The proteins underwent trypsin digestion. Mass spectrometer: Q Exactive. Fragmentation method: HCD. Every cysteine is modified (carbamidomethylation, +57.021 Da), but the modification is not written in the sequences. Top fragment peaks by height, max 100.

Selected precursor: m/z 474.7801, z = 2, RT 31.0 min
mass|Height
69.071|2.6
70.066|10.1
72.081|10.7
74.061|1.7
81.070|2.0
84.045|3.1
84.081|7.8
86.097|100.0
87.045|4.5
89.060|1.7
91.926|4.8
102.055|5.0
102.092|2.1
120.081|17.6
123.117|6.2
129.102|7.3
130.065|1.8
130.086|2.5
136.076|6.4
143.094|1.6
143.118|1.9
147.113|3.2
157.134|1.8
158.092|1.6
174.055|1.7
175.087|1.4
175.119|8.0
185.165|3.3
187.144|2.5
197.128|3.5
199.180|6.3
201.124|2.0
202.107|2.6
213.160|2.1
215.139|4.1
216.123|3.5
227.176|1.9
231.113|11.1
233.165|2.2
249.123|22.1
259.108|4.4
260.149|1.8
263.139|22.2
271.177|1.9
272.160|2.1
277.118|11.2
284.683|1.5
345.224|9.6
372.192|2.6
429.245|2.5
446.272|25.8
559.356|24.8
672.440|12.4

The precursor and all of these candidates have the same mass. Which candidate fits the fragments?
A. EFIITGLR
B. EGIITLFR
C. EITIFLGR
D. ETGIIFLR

Pick A, EFIITGLR.

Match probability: 99%
Peak annotations:
74.06,imm. T
84.05,imm. E-18
86.10,imm. L/I
102.06,a1
120.08,imm. F
158.09,y1-17
175.12,y1
187.14,IT-28 internal
197.13,IT-18 internal
199.18,II-28 internal
215.14,IT internal
227.18,II internal
249.12,a2
259.11,b2-18
271.18,y2-17
272.16,ITG internal
277.12,b2
345.22,y3
372.19,b3-18
429.25,y4-17
446.27,y4
559.36,y5
672.44,y6